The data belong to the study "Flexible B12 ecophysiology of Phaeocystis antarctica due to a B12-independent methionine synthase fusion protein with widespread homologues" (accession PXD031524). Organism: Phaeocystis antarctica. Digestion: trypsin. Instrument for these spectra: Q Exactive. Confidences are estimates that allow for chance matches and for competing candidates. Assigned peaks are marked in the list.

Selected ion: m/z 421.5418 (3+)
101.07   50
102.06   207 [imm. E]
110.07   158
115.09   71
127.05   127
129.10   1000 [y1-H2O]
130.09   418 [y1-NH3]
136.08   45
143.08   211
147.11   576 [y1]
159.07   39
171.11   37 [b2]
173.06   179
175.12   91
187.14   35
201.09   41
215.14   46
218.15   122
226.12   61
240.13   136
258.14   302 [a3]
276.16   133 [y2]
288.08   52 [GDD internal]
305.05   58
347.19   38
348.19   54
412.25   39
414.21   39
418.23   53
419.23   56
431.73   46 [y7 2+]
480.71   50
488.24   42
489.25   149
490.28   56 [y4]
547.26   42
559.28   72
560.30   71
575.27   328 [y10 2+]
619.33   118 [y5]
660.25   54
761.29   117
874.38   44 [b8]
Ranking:
1. IGDDDKETIEK [high]
Modified residues: none
Chemical formula: C52H87N13O23
Explained intensity: 59%
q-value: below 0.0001
Protein match: Uncharacterized protein (PANT1444_LOCUS8548, A0A7S0EII7)
Residues whose order the peaks leave open: D5-K6